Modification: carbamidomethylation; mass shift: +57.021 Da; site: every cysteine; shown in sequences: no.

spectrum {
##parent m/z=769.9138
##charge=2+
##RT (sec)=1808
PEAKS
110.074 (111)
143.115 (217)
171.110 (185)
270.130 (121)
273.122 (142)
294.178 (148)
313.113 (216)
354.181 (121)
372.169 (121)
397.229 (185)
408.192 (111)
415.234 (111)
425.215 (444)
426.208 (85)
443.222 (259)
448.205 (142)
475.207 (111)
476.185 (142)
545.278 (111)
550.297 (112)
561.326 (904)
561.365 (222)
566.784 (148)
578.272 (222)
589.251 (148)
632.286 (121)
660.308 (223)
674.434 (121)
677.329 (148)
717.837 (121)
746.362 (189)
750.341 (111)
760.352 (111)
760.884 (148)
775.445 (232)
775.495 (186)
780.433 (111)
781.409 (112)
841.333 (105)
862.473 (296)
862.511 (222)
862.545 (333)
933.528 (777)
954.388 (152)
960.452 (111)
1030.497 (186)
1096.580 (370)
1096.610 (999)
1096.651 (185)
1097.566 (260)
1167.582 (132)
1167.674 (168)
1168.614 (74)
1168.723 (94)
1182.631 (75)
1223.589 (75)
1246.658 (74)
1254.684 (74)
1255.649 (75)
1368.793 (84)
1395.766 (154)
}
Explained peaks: 294.178 -> y2; 561.326 -> y5; 674.434 -> y6; 775.495 -> y7; 862.511 -> y8; 933.528 -> y9; 1096.610 -> y10; 1167.674 -> y11; 1254.684 -> y12; 171.110 -> b2; 443.222 -> b5; 677.329 -> b7; 354.181 -> b4-H2O; 425.215 -> b5-H2O; 426.208 -> b5-NH3; 589.251 -> b6-NH3; 660.308 -> b7-NH3; 746.362 -> b8-H2O; 960.452 -> b10-H2O; 143.115 -> a2; 415.234 -> a5; 760.884 -> precursor-H2O(2+); 273.122 -> internal-NSA
Candidates, best first:
1. GLNSAYASTIPAVFK: 99%
Mods: none | Mass error: -0.6 ppm | Bonds covered: 10 of 14 | Organism: Opisthorchis viverrini | Measured neutral mass: 1537.813 Da | Residues the ladder does not order: G1-L2, P11-V13, F14-K15

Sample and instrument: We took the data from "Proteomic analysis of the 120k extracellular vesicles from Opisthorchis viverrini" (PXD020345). Organism of origin: Opisthorchis viverrini. The digestion used trypsin. Acquired on TripleTOF 6600.